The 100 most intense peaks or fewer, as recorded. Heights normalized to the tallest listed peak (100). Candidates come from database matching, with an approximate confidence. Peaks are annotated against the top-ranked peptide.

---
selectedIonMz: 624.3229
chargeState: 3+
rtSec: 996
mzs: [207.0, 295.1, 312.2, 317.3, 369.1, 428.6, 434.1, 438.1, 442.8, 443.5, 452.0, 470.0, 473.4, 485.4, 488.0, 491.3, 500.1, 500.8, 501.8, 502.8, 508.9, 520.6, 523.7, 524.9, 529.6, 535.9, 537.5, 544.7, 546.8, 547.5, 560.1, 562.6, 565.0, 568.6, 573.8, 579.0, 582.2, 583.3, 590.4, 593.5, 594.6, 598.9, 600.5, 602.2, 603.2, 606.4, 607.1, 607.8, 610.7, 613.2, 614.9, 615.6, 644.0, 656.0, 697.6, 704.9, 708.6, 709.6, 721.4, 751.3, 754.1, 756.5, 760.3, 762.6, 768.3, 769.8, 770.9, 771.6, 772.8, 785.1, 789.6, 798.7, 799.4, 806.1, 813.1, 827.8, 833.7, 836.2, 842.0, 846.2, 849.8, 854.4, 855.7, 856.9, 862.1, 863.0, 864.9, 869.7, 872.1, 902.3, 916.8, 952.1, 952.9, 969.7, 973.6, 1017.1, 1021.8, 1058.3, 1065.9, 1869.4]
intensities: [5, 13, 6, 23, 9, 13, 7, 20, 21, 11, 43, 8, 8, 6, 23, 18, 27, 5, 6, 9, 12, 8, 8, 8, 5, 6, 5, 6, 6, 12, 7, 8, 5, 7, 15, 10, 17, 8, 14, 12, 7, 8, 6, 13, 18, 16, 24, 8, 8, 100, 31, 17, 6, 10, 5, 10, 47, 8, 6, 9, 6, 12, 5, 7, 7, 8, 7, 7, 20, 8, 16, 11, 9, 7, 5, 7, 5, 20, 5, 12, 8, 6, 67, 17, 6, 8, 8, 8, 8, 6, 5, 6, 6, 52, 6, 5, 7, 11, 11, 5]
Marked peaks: y7 = 855.7, y8 = 969.7, y6 = 708.6, b9²⁺ = 452.0, b10-H2O²⁺ = 500.1, y3 or b3 = 317.3, b9-H2O²⁺ = 442.8, y7 M+1 = 856.9, b8 = 789.6, y7²⁺ = 428.6, b5 = 547.5, y5 = 593.5, b10²⁺ = 508.9, y6 M+1 = 709.6, b16²⁺ = 863.0, y10²⁺ = 598.9, b8-H2O = 771.6, b6-H2O = 600.5, y8²⁺ = 485.4, y15²⁺ = 842.0
Sequence: STKTEAGNLNFDYLGLK, confident
Mods: none
Chemical formula: C83H131N21O28
Calculated mass: 1869.9472 Da
Matched intensity: 33%
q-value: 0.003
From protein: Chlorophyll a-b binding protein, chloroplastic (PTTT1_LOCUS40179, A0A8J9X6J9)
Residues the ladder does not order: S1-T2, K3-E5, A6-G7, Y13-L16

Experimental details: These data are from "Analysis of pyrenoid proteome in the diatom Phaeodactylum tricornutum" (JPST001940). Sampled organism(s): Phaeodactylum tricornutum. The proteins had been digested by trypsin. Instrument of acquisition: LTQ Orbitrap. Fragment tolerance: 0.5 m/z.